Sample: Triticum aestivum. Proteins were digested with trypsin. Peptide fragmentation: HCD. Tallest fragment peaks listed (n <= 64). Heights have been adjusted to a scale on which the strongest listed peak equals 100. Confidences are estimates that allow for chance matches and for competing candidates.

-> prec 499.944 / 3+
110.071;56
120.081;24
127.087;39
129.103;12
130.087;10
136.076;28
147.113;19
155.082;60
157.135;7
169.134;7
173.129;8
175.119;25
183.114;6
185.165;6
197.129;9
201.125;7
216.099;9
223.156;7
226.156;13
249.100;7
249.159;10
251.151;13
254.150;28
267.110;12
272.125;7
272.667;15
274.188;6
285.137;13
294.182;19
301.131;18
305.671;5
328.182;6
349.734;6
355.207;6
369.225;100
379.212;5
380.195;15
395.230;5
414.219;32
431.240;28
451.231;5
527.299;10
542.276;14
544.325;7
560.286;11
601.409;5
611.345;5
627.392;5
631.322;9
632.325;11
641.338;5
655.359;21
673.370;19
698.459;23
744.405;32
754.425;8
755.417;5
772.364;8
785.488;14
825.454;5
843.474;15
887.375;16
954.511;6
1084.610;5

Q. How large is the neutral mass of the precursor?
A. The neutral mass is 1496.810 Da, from (m/z − 1.00728) × 3.

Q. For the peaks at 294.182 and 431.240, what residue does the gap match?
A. Taking the difference yields 137.058, in agreement with histidine (H), residue mass 137.059.

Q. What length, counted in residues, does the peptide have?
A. It contains 12 residues.

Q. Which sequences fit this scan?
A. LYHLQVALEHFK
Match probability: 99%

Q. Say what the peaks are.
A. 110.071 is imm H; 120.081 is imm F; 129.103 is y1-H2O; 130.087 is y1-NH3; 136.076 is imm Y; 147.113 is y1; 249.159 is a2; 294.182 is y2; 328.182 is b5++; 379.212 is internal-HLQ; 380.195 is internal-LEH; 414.219 is b3; 431.240 is y3; 451.231 is internal-ALEH; 527.299 is b4; 542.276 is y4-H2O; 560.286 is y4; 611.345 is y10++; 655.359 is b5; 673.370 is y5; 744.405 is y6; 754.425 is b6; 825.454 is b7; 843.474 is y7; 954.511 is y8-NH3; 1084.610 is y9

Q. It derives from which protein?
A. Dehydroascorbate reductase (A0A3B5XVD9), residues 256 to 267; the same sequence is also encoded elsewhere (other genes: 3).

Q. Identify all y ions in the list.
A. y1, y2, y3, y4, y5, y6, y7, y9 and y10.

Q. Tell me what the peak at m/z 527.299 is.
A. The ion b4 accounts for m/z 527.299: the first 4 residues (LYHL), charge 1+.

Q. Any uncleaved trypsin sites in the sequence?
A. No.